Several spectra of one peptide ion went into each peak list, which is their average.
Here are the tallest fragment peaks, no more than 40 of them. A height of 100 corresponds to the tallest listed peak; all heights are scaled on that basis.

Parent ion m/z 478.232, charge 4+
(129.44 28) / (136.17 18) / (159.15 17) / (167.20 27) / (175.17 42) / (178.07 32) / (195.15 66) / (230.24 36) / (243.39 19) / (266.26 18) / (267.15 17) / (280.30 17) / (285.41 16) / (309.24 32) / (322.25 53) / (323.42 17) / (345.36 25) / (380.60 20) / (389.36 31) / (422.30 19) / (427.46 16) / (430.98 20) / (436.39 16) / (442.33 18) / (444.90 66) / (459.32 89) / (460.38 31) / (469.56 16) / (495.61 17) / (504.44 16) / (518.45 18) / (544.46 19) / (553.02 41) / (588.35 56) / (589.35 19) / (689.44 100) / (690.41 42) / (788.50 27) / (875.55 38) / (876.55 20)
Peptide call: GHNIHSNQFSVTEHFR 0.99
Mods: none | Formula: C83H120N28O25 | Theoretical neutral mass: 1908.8979 Da
Fragment annotation: [(167.20, "a2"), (175.17, "y1"), (195.15, "b2"), (230.24, "y3 2+"), (280.30, "b5 2+"), (309.24, "b3"), (322.25, "y2"), (345.36, "y5 2+"), (422.30, "b4"), (442.33, "y3-NH3"), (444.90, "b8 2+"), (459.32, "y3"), (460.38, "y3 isotope"), (518.45, "b9 2+"), (553.02, "b10-H2O 2+"), (588.35, "y4"), (589.35, "y4 isotope"), (689.44, "y5"), (690.41, "y5 isotope"), (788.50, "y6"), (875.55, "y7"), (876.55, "y7 isotope")]

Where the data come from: Species sampled: Zea mays. Ion dissociation was performed by HCD. Fragment m/z values are accurate only to about 0.5.